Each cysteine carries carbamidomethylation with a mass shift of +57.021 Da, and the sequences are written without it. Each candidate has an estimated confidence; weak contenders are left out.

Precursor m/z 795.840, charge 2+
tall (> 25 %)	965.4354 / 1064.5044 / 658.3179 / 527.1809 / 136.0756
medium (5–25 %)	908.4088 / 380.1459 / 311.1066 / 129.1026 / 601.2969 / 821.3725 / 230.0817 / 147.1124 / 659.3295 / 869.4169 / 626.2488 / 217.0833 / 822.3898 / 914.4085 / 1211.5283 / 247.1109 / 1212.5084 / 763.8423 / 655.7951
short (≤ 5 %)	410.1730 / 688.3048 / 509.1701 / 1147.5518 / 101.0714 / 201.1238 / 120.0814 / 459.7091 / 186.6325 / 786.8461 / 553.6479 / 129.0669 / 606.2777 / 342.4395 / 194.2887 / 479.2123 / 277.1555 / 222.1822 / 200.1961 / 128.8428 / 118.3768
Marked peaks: y5 at 601.2969; y6 +G at 658.3179; y7 +Y at 821.3725; y8 +S at 908.4088; y9 +G at 965.4354; y10 +V at 1064.5044; y11 +M(ox) at 1211.5283; y11++ at 606.2777; b2 +TD at 217.0833; b3 +Y at 380.1459; b4 +M(ox) at 527.1809; b5 +V at 626.2488; b4-H2O at 509.1701; prec-CH4SO++ at 763.8423; prec-H2O++ at 786.8461; internal-M(ox)V at 247.1109; internal-YM(ox) at 311.1066; internal-YM(ox)V at 410.1730; Y immonium at 136.0756
Likeliest peptide: TDYM(ox)VGSYGPRAEE
Est. probability: 0.99
Molecular formula: C67H99N17O26S | Intensity explained: 73% | Protein: Rho GDP-dissociation inhibitor 1 (ARHGDIA, P52565) | Position in protein: 142-155 | Protein's organism: Homo sapiens

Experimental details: Sample: Homo sapiens. Frag. method: HCD.